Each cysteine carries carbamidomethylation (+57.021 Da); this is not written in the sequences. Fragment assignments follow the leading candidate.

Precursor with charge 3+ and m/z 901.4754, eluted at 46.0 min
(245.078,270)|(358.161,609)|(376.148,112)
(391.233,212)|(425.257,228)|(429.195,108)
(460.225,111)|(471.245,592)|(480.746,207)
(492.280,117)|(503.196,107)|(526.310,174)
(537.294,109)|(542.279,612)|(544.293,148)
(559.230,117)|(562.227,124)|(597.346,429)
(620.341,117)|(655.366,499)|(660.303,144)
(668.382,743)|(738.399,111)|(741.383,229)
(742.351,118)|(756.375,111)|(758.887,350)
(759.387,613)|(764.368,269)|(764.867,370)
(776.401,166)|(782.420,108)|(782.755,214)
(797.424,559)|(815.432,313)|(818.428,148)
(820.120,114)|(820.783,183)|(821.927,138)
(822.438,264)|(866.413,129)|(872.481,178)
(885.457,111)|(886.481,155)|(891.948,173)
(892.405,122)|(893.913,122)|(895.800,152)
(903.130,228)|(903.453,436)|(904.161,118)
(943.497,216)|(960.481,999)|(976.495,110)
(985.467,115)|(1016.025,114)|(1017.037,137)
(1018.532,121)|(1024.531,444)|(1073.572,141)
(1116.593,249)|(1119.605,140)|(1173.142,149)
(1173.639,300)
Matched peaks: y3 425.26, y4 526.31, y5 597.35, y6 668.38, y7 797.42, y8 960.48, y8 2+ 480.75, y9 1073.57, y9 2+ 537.29, y14 2+ 821.93, y17 2+ 1024.53, y19 2+ 1116.59, y20 2+ 1173.14, y21 3+ 820.12, b2 245.08, b3 358.16, b4 471.25, b5 542.28, b6 655.37, b7 818.43, b13 2+ 758.89, b14 2+ 815.43, y17-NH3 2+ 1016.03, prec-NH3 3+ 895.80, b13 2+ M+1 759.39, y20 2+ M+1 1173.64
Proposed sequence: DEIIAIYNKPLMDLLYEAATIHR, 0.99
Elemental formula: C123H196N30O36S
Share of listed intensity explained: 60%
Bonds covered: 15 of 22
Measured neutral mass: 2701.404 Da
Order not shown by the fragments: D1-E2, N8-K9, P10-D13, I21-R23

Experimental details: The sample material stems from Flavobacterium sp. F52. Cultures harvested at mid-late growth, lysed by boiling in LDS buffer, single SDS-PAGE gel band excised, reduced/alkylated, trypsin digested; nanoLC-ESI-MS/MS on Orbitrap Fusion, 60 min gradient, 25 cm column; MaxQuant LFQ. Conditions of this sample: strain: DSM2064 (UW101); material: whole cells; medium: minimal A medium with xyloglucan. For digestion, trypsin was used. The data come from Orbitrap Fusion.